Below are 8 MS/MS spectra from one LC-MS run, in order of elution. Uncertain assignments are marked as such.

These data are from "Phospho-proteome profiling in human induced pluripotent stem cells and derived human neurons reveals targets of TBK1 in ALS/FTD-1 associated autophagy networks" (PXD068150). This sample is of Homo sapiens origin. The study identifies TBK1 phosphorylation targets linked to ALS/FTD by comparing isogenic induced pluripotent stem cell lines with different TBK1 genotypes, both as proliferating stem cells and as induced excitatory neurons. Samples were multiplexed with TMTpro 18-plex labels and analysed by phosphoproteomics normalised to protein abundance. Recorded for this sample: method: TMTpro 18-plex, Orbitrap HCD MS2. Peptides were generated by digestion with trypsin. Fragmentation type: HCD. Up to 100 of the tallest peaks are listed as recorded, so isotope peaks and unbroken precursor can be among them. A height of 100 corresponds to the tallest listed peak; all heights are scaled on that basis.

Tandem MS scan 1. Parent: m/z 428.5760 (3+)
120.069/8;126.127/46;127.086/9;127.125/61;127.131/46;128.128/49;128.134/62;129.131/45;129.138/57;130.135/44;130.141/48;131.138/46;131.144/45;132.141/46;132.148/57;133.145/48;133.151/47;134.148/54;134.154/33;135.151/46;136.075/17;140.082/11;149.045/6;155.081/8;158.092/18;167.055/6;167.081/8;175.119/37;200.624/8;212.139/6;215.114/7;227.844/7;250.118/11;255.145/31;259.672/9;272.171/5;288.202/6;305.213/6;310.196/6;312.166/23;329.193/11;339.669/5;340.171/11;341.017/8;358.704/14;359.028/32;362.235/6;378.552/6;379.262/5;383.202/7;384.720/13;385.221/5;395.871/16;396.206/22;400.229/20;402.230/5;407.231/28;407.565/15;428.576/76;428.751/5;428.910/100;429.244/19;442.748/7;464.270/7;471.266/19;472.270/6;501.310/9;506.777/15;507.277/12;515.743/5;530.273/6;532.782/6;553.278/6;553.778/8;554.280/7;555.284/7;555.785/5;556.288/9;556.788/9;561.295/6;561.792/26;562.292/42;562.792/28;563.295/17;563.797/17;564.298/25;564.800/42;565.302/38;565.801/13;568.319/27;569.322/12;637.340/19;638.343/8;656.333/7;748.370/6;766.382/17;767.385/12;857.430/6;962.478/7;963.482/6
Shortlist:
- [TMTpro]-GRES[Dehydrated]PAAGPR, probability 90%
Species: Homo sapiens
Annotated peaks: 126.127 = tag reporter | 127.125 = tag reporter | 127.131 = tag reporter | 128.128 = tag reporter | 128.134 = tag reporter | 129.131 = tag reporter | 129.138 = tag reporter | 130.135 = tag reporter | 130.141 = tag reporter | 131.138 = tag reporter | 131.144 = tag reporter | 132.141 = tag reporter | 132.148 = tag reporter | 133.145 = tag reporter | 133.151 = tag reporter | 134.148 = tag reporter | 134.154 = tag reporter | 135.151 = tag reporter | 158.092 = y1-NH3 | 175.119 = y1 | 255.145 = y2-NH3 | 259.672 = b2(2+) | 272.171 = y2 | 305.213 = tag ion | 312.166 = y3-NH3 | 329.193 = y3 | 358.704 = b4(2+) | 362.235 = b1 | 383.202 = y4-NH3 | 400.229 = y4 | 407.231 = b5(2+) | 428.576 = precursor(3+) | 428.910 = precursor(3+) iso1 | 429.244 = precursor(3+) iso2 | 442.748 = b6(2+) | 471.266 = y5 | 472.270 = y5 iso1 | 501.310 = b2-NH3 | 506.777 = b8(2+) | 507.277 = b8(2+) iso1 | 568.319 = y6 | 569.322 = y6 iso1 | 637.340 = y7 | 638.343 = y7 iso1 | 748.370 = y8-H2O | 766.382 = y8 | 767.385 = y8 iso1

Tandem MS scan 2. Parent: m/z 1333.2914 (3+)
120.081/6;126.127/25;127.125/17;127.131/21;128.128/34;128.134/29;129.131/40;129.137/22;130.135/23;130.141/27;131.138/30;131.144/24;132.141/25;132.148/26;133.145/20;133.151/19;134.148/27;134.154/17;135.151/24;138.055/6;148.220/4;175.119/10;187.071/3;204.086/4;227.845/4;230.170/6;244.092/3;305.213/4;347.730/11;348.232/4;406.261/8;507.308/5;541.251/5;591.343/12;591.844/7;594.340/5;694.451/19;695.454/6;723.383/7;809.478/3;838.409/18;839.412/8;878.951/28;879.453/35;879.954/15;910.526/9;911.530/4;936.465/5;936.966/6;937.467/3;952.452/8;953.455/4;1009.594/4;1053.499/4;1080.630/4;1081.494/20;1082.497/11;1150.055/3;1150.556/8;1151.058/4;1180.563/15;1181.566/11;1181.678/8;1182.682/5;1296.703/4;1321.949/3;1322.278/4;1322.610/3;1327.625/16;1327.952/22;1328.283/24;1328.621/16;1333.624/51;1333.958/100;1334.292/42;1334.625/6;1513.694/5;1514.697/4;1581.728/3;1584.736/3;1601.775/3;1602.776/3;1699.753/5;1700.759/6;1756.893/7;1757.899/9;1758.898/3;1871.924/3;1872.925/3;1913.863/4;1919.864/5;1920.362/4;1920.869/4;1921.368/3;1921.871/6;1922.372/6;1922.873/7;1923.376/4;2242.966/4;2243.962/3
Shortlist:
- [TMTpro]-TTSEDNEVFGEADANQNN[Deamidated]GTSSQDTAVTDSK[TMTpro]R, probability 99%
Species: Homo sapiens
Annotated peaks: 120.081 = imm(F) | 126.127 = tag reporter | 127.125 = tag reporter | 127.131 = tag reporter | 128.128 = tag reporter | 128.134 = tag reporter | 129.131 = tag reporter | 129.137 = tag reporter | 130.135 = tag reporter | 130.141 = tag reporter | 131.138 = tag reporter | 131.144 = tag reporter | 132.141 = tag reporter | 132.148 = tag reporter | 133.145 = tag reporter | 133.151 = tag reporter | 134.148 = tag reporter | 134.154 = tag reporter | 135.151 = tag reporter | 175.119 = y1 | 187.071 = int. GE | 244.092 = int. NE | 305.213 = tag ion | 347.730 = y3(2+) | 348.232 = y3(2+) iso1 | 406.261 = b1 | 507.308 = b2 | 591.343 = y8(2+) | 591.844 = y8(2+) iso1 | 594.340 = b3 | 694.451 = y3 | 695.454 = y3 iso1 | 723.383 = b4 | 809.478 = y4 | 838.409 = b5 | 839.412 = b5 iso1 | 878.951 = y14(2+) | 879.453 = y14(2+) iso1 | 879.954 = y14(2+) iso2 | 910.526 = y5 | 911.530 = y5 iso1 | 936.465 = y15(2+) | 936.966 = y15(2+) iso1 | 937.467 = y15(2+) iso2 | 952.452 = b6 | 953.455 = b6 iso1 | 1009.594 = y6 | 1053.499 = a7 | 1080.630 = y7 | 1081.494 = b7 | 1082.497 = b7 iso1 | 1150.055 = y19(2+) | 1150.556 = y19(2+) iso1 | 1151.058 = y19(2+) iso2 | 1180.563 = b8 | 1181.566 = b8 iso1 | 1181.678 = y8 | 1182.682 = y8 iso1 | 1296.703 = y9 | 1327.625 = b9 | 1328.621 = b9 iso1 | 1513.694 = b11 | 1514.697 = b11 iso1 | 1584.736 = b12 | 1699.753 = b13 | 1700.759 = b13 iso1 | 1756.893 = y14 | 1757.899 = y14 iso1 | 1758.898 = y14 iso2 | 1871.924 = y15 | 1872.925 = y15 iso1

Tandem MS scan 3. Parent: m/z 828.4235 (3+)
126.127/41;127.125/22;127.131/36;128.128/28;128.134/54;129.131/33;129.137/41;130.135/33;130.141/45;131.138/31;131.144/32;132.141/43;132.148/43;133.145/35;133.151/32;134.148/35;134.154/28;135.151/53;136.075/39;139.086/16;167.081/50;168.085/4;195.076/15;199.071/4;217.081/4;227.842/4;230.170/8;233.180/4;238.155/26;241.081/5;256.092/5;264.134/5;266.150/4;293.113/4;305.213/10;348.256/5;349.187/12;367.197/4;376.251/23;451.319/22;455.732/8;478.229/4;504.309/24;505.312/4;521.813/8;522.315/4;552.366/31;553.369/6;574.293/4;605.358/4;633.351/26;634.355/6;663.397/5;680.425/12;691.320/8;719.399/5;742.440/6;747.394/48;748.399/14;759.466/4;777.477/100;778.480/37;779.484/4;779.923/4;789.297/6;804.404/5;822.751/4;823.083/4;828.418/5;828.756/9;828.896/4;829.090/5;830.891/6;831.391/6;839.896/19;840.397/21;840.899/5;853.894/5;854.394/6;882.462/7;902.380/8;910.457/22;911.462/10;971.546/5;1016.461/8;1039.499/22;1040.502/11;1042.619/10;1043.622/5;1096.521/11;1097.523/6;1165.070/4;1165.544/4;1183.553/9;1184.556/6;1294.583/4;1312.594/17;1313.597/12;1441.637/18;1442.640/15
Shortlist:
- [TMTpro]-AQENYEGSEEVS[Dehydrated]PPQTK[TMTpro], probability 90%
Species: Homo sapiens
Annotated peaks: 126.127 = tag reporter | 127.125 = tag reporter | 127.131 = tag reporter | 128.128 = tag reporter | 128.134 = tag reporter | 129.131 = tag reporter | 129.137 = tag reporter | 130.135 = tag reporter | 130.141 = tag reporter | 131.138 = tag reporter | 131.144 = tag reporter | 132.141 = tag reporter | 132.148 = tag reporter | 133.145 = tag reporter | 133.151 = tag reporter | 134.148 = tag reporter | 134.154 = tag reporter | 135.151 = tag reporter | 136.075 = imm(Y) | 139.086 = int. S[Dehydrated]P-CO | 167.081 = int. S[Dehydrated]P | 168.085 = int. S[Dehydrated]P iso1 | 199.071 = int. SE-H2O | 217.081 = int. SE | 264.134 = int. S[Dehydrated]PP | 266.150 = int. VS[Dehydrated]P | 293.113 = int. YE | 305.213 = tag ion | 348.256 = a1 | 376.251 = b1 | 451.319 = y1 | 504.309 = b2 | 505.312 = b2 iso1 | 521.813 = y7(2+) | 522.315 = y7(2+) iso1 | 552.366 = y2 | 553.369 = y2 iso1 | 605.358 = a3 | 633.351 = b3 | 634.355 = b3 iso1 | 663.397 = y3-NH3 | 680.425 = y3 | 719.399 = a4 | 747.394 = b4 | 748.399 = b4 iso1 | 759.466 = y4-H2O | 777.477 = y4 | 778.480 = y4 iso1 | 779.484 = y4 iso2 | 822.751 = precursor-NH3(3+) | 823.083 = precursor-NH3(3+) iso1 | 828.418 = precursor(3+) | 828.756 = precursor(3+) iso1 | 829.090 = precursor(3+) iso2 | 882.462 = a5 | 910.457 = b5 | 911.462 = b5 iso1 | 1039.499 = b6 | 1040.502 = b6 iso1 | 1042.619 = y7 | 1043.622 = y7 iso1 | 1096.521 = b7 | 1097.523 = b7 iso1 | 1165.544 = b8-H2O | 1183.553 = b8 | 1184.556 = b8 iso1 | 1294.583 = b9-H2O | 1312.594 = b9 | 1313.597 = b9 iso1 | 1441.637 = b10 | 1442.640 = b10 iso1

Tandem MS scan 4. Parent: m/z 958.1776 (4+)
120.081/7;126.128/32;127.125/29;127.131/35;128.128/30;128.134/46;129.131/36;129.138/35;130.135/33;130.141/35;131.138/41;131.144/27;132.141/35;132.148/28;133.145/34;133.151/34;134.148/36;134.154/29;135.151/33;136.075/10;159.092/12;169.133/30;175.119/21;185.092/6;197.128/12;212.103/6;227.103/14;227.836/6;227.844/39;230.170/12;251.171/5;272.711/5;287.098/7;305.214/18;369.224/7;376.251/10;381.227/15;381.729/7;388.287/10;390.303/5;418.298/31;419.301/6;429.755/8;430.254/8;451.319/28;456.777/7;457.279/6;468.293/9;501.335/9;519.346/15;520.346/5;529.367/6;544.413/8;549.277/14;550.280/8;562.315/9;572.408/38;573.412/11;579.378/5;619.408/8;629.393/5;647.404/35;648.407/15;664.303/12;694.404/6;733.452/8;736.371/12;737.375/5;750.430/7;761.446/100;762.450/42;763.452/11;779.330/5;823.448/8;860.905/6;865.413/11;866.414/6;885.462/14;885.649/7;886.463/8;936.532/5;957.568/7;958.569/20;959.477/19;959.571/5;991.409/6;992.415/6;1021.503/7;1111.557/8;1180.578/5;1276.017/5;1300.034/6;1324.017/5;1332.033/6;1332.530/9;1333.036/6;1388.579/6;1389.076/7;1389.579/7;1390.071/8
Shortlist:
- [TMTpro]-ITQNPVIN[Deamidated]GNVALS[Phospho]DGHNTAEEDM[Oxidation]EDDTSWR, probability 45%
- [TMTpro]-ITQNPVINGNVALS[Phospho]DGHNTAEEDM[Oxidation]EDDTSWR at M+1, probability 15%
- [TMTpro]-ITQNPVINGNVALS[Phospho]DGHN[Deamidated]TAEEDM[Oxidation]EDDTSWR, probability 10%
- [TMTpro]-ITQNPVINGNVALSDGHNT[Phospho]AEEDM[Oxidation]EDDTSWR at M+1, probability 10%
Annotated peaks (best match): 126.128 = tag reporter | 127.125 = tag reporter | 127.131 = tag reporter | 128.128 = tag reporter | 128.134 = tag reporter | 129.131 = tag reporter | 129.138 = tag reporter | 130.135 = tag reporter | 130.141 = tag reporter | 131.138 = tag reporter | 131.144 = tag reporter | 132.141 = tag reporter | 132.148 = tag reporter | 133.145 = tag reporter | 133.151 = tag reporter | 134.148 = tag reporter | 134.154 = tag reporter | 135.151 = tag reporter | 159.092 = imm(W) | 175.119 = y1 | 287.098 = int. N[Deamidated]GN | 305.214 = tag ion | 390.303 = a1 | 418.298 = b1 | 419.301 = b1 iso1 | 501.335 = b2-H2O | 519.346 = b2 | 520.346 = b2 iso1 | 549.277 = y4 | 550.280 = y4 iso1 | 619.408 = a3 | 629.393 = b3-H2O | 647.404 = b3 | 648.407 = b3 iso1 | 664.303 = y5 | 733.452 = a4 | 761.446 = b4 | 762.450 = b4 iso1 | 763.452 = b4 iso2 | 779.330 = y6 | 991.409 = y8-CH4SO | 992.415 = y8-CH4SO iso1

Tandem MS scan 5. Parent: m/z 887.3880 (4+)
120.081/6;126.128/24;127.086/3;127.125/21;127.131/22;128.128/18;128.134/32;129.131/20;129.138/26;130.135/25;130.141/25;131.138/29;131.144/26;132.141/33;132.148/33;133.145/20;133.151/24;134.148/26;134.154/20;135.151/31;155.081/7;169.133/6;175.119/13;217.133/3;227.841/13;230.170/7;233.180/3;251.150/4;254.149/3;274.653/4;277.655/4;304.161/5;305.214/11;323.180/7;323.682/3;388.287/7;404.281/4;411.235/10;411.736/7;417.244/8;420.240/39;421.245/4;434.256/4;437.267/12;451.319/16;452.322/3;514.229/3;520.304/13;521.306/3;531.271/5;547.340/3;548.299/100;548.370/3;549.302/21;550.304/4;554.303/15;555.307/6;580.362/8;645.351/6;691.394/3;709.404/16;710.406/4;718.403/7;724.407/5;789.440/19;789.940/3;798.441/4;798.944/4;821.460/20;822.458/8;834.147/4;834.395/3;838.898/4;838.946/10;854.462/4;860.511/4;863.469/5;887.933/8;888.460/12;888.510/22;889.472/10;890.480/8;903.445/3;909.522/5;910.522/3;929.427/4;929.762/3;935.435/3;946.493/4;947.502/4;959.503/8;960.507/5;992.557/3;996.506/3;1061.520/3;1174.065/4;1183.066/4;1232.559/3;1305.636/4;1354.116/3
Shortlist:
- [TMTpro]-DQPPFGDS[Phospho]DDS[Phospho]VEADK[TMTpro]SS[Phospho]PGIHLER, probability 85%
- [TMTpro]-DQPPFGDS[Phospho]DDS[Phospho]VEADK[TMTpro]S[Phospho]SPGIHLER, probability 15%
Species: Homo sapiens
Annotated peaks (best match): 120.081 = imm(F) | 126.128 = tag reporter | 127.086 = int. PG-CO | 127.125 = tag reporter | 127.131 = tag reporter | 128.128 = tag reporter | 128.134 = tag reporter | 129.131 = tag reporter | 129.138 = tag reporter | 130.135 = tag reporter | 130.141 = tag reporter | 131.138 = tag reporter | 131.144 = tag reporter | 132.141 = tag reporter | 132.148 = tag reporter | 133.145 = tag reporter | 133.151 = tag reporter | 134.148 = tag reporter | 134.154 = tag reporter | 135.151 = tag reporter | 155.081 = int. PG | 175.119 = y1 | 251.150 = int. IH | 277.655 = y4(2+) | 304.161 = y2 | 305.214 = tag ion | 411.235 = y7(2+) | 411.736 = y7(2+) iso1 | 417.244 = y3 | 420.240 = b1 | 421.245 = b1 iso1 | 514.229 = int. PPFGD | 520.304 = a2 | 521.306 = a2 iso1 | 531.271 = b2-NH3 | 548.299 = b2 | 549.302 = b2 iso1 | 550.304 = b2 iso2 | 554.303 = y4 | 555.307 = y4 iso1 | 645.351 = b3 | 724.407 = y6 | 798.441 = y12-H3PO4(2+) | 798.944 = y12-H3PO4(2+) iso1 | 821.460 = y7 | 822.458 = y7 iso1 | 946.493 = b6 | 947.502 = b6 iso1 | 1061.520 = b7

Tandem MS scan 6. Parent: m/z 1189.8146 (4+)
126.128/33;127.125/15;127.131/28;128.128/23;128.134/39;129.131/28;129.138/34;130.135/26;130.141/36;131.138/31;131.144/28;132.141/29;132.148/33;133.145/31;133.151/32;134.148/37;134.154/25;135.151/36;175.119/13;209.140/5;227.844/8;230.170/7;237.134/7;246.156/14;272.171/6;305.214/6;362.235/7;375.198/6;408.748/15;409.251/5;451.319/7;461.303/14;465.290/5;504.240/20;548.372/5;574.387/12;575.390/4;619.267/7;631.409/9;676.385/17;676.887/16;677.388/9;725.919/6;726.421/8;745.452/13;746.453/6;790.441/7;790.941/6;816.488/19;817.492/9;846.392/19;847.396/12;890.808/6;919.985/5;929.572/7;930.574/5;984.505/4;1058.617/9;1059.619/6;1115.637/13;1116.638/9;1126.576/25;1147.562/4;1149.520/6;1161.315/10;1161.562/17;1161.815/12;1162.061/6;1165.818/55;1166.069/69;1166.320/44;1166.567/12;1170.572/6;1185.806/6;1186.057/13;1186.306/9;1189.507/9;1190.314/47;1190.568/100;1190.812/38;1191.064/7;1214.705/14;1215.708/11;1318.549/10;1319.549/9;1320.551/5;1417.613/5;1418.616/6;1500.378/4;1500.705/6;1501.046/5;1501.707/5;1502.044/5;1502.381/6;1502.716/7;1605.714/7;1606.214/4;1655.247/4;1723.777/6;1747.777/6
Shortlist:
- [TMTpro]-GVLGNALEGVHVEEEEGEK[TMTpro]T[Phospho]EDESLVENNDNIDEEAR, probability 95%
Species: Homo sapiens
Annotated peaks: 126.128 = tag reporter | 127.125 = tag reporter | 127.131 = tag reporter | 128.128 = tag reporter | 128.134 = tag reporter | 129.131 = tag reporter | 129.138 = tag reporter | 130.135 = tag reporter | 130.141 = tag reporter | 131.138 = tag reporter | 131.144 = tag reporter | 132.141 = tag reporter | 132.148 = tag reporter | 133.145 = tag reporter | 133.151 = tag reporter | 134.148 = tag reporter | 134.154 = tag reporter | 135.151 = tag reporter | 175.119 = y1 | 246.156 = y2 | 305.214 = tag ion | 362.235 = b1 | 375.198 = y3 | 461.303 = b2 | 504.240 = y4 | 574.387 = b3 | 575.390 = b3 iso1 | 619.267 = y5 | 631.409 = b4 | 676.385 = b11(2+) | 676.887 = b11(2+) iso1 | 677.388 = b11(2+) iso2 | 725.919 = b12(2+) | 726.421 = b12(2+) iso1 | 745.452 = b5 | 746.453 = b5 iso1 | 790.441 = b13(2+) | 790.941 = b13(2+) iso1 | 816.488 = b6 | 817.492 = b6 iso1 | 846.392 = y7 | 847.396 = y7 iso1 | 929.572 = b7 | 930.574 = b7 iso1 | 1058.617 = b8 | 1059.619 = b8 iso1 | 1115.637 = b9 | 1116.638 = b9 iso1 | 1214.705 = b10 | 1215.708 = b10 iso1 | 1318.549 = y11 | 1319.549 = y11 iso1 | 1320.551 = y11 iso2 | 1417.613 = y12 | 1418.616 = y12 iso1

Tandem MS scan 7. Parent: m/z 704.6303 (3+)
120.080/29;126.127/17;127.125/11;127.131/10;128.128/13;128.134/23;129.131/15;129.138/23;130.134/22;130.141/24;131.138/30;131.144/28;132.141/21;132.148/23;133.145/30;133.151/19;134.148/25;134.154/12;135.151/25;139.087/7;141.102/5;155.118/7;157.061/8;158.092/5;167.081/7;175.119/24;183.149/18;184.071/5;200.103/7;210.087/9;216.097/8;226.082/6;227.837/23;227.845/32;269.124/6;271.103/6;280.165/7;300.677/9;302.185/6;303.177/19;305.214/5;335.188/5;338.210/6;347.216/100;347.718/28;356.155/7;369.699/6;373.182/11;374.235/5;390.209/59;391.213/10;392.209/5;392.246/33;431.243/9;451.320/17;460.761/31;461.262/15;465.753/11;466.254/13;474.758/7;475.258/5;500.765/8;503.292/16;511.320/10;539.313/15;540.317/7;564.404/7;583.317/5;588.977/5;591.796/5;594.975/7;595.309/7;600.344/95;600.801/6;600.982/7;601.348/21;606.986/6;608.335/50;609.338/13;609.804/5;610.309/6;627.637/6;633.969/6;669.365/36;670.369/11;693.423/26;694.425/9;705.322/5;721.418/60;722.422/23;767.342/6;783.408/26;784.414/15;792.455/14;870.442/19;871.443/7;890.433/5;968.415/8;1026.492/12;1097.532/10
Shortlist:
- [TMTpro]-SFS[Phospho]LASS[Phospho]SNS[Phospho]PISQR, probability 60%
- [TMTpro]-SFS[Phospho]LAS[Phospho]SSNS[Phospho]PISQR, probability 40%
Species: Homo sapiens
Annotated peaks (best match): 120.080 = imm(F) | 126.127 = tag reporter | 127.125 = tag reporter | 127.131 = tag reporter | 128.128 = tag reporter | 128.134 = tag reporter | 129.131 = tag reporter | 129.138 = tag reporter | 130.134 = tag reporter | 130.141 = tag reporter | 131.138 = tag reporter | 131.144 = tag reporter | 132.141 = tag reporter | 132.148 = tag reporter | 133.145 = tag reporter | 133.151 = tag reporter | 134.148 = tag reporter | 134.154 = tag reporter | 135.151 = tag reporter | 158.092 = y1-NH3 | 175.119 = y1 | 216.097 = int. SQ | 300.677 = y5(2+) | 303.177 = y2 | 305.214 = tag ion | 335.188 = y6-H3PO4(2+) | 373.182 = y3-NH3 | 390.209 = y3 | 391.213 = y3 iso1 | 392.209 = y7-H3PO4(2+) | 392.246 = b1 | 503.292 = y4 | 511.320 = a2 | 539.313 = b2 | 540.317 = b2 iso1 | 583.317 = y5-NH3 | 600.344 = y5 | 601.348 = y5 iso1 | 608.335 = b3-H3PO4 | 609.338 = b3-H3PO4 iso1 | 669.365 = y6-H3PO4 | 670.369 = y6-H3PO4 iso1 | 721.418 = b4-H3PO4 | 722.422 = b4-H3PO4 iso1 | 767.342 = y6 | 783.408 = y7-H3PO4 | 784.414 = y7-H3PO4 iso1 | 792.455 = b5-H3PO4 | 870.442 = y8-H3PO4 | 871.443 = y8-H3PO4 iso1 | 890.433 = b5 | 968.415 = y8

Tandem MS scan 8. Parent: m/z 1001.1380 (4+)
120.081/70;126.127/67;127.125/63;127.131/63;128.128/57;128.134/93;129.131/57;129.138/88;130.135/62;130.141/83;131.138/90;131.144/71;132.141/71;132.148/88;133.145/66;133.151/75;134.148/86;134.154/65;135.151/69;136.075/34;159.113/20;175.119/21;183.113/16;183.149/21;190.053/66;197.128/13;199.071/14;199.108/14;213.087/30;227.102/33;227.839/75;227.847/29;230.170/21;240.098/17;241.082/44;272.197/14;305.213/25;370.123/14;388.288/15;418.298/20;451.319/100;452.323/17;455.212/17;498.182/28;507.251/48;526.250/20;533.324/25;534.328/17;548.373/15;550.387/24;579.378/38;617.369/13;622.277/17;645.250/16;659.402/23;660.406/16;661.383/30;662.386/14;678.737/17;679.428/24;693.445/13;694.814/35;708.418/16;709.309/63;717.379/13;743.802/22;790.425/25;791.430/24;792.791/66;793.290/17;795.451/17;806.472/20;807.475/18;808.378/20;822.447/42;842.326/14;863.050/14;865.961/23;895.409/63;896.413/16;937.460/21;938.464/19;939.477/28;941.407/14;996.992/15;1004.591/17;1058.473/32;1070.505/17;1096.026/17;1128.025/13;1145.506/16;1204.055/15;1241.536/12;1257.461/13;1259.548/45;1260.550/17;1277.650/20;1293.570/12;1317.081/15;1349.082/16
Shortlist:
- [TMTpro]-RSS[Phospho]S[Phospho]EDDDLDVES[Phospho]DFDDASINSYSVSDGSTSR, probability 45%
- [TMTpro]-RS[Phospho]SS[Phospho]EDDDLDVES[Phospho]DFDDASINSYSVSDGSTSR, probability 35%
Annotated peaks (best match): 120.081 = imm(F) | 126.127 = tag reporter | 127.125 = tag reporter | 127.131 = tag reporter | 128.128 = tag reporter | 128.134 = tag reporter | 129.131 = tag reporter | 129.138 = tag reporter | 130.135 = tag reporter | 130.141 = tag reporter | 131.138 = tag reporter | 131.144 = tag reporter | 132.141 = tag reporter | 132.148 = tag reporter | 133.145 = tag reporter | 133.151 = tag reporter | 134.148 = tag reporter | 134.154 = tag reporter | 135.151 = tag reporter | 136.075 = imm(Y) | 175.119 = y1 | 305.213 = tag ion | 507.251 = y5 | 617.369 = b3-H3PO4 | 622.277 = y6 | 678.737 = b8(2+) | 709.309 = y7 | 743.802 = b10-H3PO4(2+) | 792.791 = b10(2+) | 793.290 = b10(2+) iso1 | 808.378 = y8 | 842.326 = b11(2+) | 895.409 = y9 | 896.413 = y9 iso1 | 1058.473 = y10 | 1145.506 = y11 | 1241.536 = y12-H2O | 1259.548 = y12 | 1260.550 = y12 iso1